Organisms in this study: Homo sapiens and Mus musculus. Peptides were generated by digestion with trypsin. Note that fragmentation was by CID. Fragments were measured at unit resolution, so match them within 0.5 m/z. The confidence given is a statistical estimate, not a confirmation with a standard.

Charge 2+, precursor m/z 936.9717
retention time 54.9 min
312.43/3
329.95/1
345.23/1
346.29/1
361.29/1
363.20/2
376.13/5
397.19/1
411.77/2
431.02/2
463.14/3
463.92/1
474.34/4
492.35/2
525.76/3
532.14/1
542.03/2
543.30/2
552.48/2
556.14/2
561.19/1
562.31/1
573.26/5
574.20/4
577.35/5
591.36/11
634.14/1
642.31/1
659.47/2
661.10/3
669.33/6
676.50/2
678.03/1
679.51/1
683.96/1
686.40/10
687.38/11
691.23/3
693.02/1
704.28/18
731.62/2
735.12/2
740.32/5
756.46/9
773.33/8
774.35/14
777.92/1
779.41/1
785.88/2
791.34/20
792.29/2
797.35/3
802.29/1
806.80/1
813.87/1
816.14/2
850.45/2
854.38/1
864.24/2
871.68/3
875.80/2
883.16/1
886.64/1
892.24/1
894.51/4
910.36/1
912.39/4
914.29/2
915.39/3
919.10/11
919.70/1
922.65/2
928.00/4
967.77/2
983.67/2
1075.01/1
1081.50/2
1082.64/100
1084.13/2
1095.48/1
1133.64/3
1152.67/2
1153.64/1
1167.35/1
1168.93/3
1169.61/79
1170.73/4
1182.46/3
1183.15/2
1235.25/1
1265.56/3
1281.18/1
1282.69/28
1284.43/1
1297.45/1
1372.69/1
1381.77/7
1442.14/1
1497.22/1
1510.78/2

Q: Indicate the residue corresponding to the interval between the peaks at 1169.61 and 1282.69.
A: A gap of 113.08 fits leucine or isoleucine (L/I), residue mass 113.08.

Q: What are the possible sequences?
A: NFTEVLSPNMYNSK(+229.16), firm

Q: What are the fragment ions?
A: y7 at 1082.64 | y8 at 1169.61 | y9 at 1282.69 | b7 at 791.34 | b6 at 704.28 | b7-17 at 774.35 | b5 at 591.36 | b6-17 at 687.38 | b6-18 at 686.40 | b7-18 at 773.33 | y10 at 1381.77 | b5-18 at 573.26 | y3 at 577.35 | y1 at 376.13 | y4 at 740.32 | b4-18 at 474.34 | precursor-18^2+ at 928.00 | y8 isotope at 1170.73 | y2 at 463.14 | y9-17 at 1265.56 | b10 at 1133.64 | b7 isotope at 792.29 | b4 at 492.35 | y7^2+ at 542.03

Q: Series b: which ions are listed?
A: b4, b5, b6, b7 and b10.

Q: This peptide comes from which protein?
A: Threonine--tRNA ligase 2, cytoplasmic (Tars3, Q8BLY2, Mus musculus), residues 435 to 448.